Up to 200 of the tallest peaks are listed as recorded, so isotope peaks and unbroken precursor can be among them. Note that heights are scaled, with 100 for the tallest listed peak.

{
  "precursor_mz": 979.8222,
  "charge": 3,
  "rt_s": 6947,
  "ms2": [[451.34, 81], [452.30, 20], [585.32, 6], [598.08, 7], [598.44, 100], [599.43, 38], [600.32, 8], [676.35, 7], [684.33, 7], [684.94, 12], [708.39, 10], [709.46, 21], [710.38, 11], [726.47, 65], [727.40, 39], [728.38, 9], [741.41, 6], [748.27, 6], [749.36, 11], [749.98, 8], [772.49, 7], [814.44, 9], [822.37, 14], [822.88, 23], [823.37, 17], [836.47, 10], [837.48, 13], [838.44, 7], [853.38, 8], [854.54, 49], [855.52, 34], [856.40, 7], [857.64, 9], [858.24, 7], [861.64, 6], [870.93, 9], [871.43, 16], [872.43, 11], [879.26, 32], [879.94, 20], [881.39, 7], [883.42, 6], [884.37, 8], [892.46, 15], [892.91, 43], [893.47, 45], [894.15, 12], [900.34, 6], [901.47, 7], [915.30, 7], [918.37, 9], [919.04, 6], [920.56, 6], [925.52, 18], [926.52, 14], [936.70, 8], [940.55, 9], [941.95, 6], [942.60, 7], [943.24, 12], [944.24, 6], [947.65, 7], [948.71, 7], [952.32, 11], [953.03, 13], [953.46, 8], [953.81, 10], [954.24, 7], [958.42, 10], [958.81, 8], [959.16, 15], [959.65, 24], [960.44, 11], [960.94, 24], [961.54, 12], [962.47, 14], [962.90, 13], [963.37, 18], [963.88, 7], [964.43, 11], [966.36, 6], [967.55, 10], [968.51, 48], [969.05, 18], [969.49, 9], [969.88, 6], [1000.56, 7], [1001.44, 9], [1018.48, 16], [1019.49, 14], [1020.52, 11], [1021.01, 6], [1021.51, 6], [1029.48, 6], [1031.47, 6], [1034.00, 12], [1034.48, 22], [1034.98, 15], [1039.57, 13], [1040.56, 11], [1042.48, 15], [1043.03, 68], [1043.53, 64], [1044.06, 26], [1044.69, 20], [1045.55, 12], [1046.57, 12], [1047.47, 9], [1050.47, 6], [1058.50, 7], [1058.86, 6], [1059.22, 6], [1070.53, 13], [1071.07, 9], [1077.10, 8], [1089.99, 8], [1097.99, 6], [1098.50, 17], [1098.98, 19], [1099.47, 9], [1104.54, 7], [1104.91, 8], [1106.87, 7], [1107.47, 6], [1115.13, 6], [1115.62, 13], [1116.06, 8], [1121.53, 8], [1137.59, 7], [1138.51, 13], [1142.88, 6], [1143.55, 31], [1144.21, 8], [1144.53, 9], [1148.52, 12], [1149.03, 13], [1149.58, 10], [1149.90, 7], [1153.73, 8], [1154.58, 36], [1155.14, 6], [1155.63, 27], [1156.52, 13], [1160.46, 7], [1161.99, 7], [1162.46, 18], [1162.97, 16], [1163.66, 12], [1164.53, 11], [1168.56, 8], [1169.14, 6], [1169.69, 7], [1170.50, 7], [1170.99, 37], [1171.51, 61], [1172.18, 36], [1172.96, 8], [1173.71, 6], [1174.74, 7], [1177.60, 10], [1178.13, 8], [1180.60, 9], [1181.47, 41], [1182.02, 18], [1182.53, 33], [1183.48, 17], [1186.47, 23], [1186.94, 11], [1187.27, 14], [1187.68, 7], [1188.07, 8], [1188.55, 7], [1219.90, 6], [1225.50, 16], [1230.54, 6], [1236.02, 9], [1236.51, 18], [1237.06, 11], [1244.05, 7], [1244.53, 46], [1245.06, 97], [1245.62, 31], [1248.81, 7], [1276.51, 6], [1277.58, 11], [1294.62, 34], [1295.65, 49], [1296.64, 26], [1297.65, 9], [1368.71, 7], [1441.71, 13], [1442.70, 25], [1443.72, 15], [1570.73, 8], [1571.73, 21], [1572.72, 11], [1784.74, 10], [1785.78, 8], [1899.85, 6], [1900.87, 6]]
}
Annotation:
y1 +K(tmtpro) 451.34
y2 +F 598.44
y3 +Q 726.47
y4 +Q 854.54
y5 +A 925.52
y6 +N 1039.57
y7 +D 1154.58
y11++ 822.37
y12++ +L 879.26
y16++ 1148.52
b6 585.32
b9 +GTQ 871.43
b10 +F 1018.48
b11 +Y 1181.47
b12 +L 1294.62
b13 +F 1441.71
b14 +E 1570.73
b16++ +NV 892.91
b19++ +DNA 1042.48
b21++ +QQ 1170.99
b22++ +F 1244.53
y3-NH3 709.46
y4-NH3 837.48
y7-NH3 1137.59
b10-H2O 1000.56
b10-NH3 1001.44
y1 M+1 452.30
y2 M+1 599.43
y3-NH3 M+1 710.38
y3 M+1 727.40
y4-NH3 M+1 838.44
y4 M+1 855.52
b9 M+1 872.43
Proposed sequence: LPSTGEGTQFYLFENVDNAQQFK(tmtpro)
Chance of being right: 99%
Error: -2.4 ppm
Explained intensity: 29%
Bond coverage: 15 of 22
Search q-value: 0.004
From protein: Heme oxygenase 2 (HMOX2, P30519)
Residues: 177-199
Order not shown by the fragments: L1-E6, T8-Q9, N15-V16

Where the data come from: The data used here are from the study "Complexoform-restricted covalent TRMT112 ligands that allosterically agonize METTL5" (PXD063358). The sample derives from Homo sapiens. Sample details: strain: Ramos; material: cells; extract: streptavidin enrichment of probe-labelled proteins (protein-directed ABPP); method: TMT multiplex, MS3, Orbitrap; multiplexed conditions: DMSO or competitors FWG-1A, FWG-1B, FWG-2A, FWG-2B (50 µM, 3 h) followed by alkyne probes FWG-3A, FWG-3B, FWG-4A, FWG-4B (10 µM, 1 h); fraction: 07. Peptides were produced with trypsin as the protease. These are CID spectra. Fragment tolerance: 0.5 m/z.